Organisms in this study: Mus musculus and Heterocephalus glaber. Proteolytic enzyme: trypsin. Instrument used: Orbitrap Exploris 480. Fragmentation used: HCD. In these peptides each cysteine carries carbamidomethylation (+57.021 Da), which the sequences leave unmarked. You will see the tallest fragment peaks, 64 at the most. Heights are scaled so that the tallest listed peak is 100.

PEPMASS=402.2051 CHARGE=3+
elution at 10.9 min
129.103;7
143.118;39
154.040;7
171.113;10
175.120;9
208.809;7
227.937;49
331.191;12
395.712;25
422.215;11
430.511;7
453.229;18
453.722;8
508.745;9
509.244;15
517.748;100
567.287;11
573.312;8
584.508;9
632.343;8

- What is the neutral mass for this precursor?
  First m/z − 1.00728, then × 3: 1203.593 Da.

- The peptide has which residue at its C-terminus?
  Arginine (R).

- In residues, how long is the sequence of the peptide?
  The peptide is 11 residues long.

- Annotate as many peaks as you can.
  175.120 [y1]; 331.191 [y6++]; 395.712 [y7++]; 453.229 [y8++]; 517.748 [y9++]; 567.287 [y10++]; 171.113 [b2]; 573.312 [y5-NH3]; 508.745 [y9-H2O++]; 143.118 [a2]

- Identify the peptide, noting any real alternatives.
  1. AVEDEATRGTR - 0.90

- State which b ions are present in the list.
  b2.